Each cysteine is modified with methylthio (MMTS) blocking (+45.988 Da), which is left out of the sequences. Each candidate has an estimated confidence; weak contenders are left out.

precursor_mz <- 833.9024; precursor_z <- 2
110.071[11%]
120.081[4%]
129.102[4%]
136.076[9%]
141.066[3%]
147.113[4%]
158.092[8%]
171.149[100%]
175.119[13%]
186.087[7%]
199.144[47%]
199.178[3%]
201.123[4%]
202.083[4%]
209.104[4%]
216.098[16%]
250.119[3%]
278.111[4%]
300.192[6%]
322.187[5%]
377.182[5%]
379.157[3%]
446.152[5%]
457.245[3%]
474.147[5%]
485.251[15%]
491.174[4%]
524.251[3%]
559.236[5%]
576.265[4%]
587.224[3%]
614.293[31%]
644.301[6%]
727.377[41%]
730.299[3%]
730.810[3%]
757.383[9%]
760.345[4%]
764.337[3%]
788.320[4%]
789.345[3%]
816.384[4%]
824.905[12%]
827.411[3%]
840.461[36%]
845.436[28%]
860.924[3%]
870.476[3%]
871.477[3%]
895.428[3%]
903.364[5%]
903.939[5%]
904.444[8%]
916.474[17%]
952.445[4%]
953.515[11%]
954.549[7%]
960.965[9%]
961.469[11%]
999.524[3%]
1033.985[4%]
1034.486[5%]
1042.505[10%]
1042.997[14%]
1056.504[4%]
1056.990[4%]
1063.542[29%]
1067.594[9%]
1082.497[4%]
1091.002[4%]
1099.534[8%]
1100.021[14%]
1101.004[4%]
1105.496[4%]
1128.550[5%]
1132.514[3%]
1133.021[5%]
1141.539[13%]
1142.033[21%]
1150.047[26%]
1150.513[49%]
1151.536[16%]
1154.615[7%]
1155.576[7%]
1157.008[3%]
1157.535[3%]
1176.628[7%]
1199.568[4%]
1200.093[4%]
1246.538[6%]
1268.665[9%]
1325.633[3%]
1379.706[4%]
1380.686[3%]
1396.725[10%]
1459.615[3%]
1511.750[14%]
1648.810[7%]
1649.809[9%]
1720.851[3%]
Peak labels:
- 147.113: y1
- 845.436: y8
- 916.474: y9
- 1063.542: y10
- 1176.628: y11
- 1325.633: y12
- 491.174: b5
- 129.102: y1-H2O
- 474.147: b5-NH3
- 120.081: immonium F
Leading candidate: LGGNCIFAPANVTSEK
Match confidence: fairly confident, 90%
Lower-ranked matches: nothing close
PTMs: only the fixed ones
Monoisotopic mass: 1665.7855 Da
Share of listed intensity explained: 11%
From protein: 3-hydroxyacyl-CoA dehydrogenase type-2 (Hsd17b10, O70351)
Location: 54-69
Measured neutral mass: 1665.790 Da

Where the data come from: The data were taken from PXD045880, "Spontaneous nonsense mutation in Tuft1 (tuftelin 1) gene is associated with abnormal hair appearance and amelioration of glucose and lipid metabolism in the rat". The biological source of the sample is Rattus norvegicus. Experimental condition: strain: BXH6 recombinant inbred; material: liver; genotype: wild type. The enzyme used for digestion was trypsin. Instrument: Orbitrap Exploris 480 (fragmentation by HCD).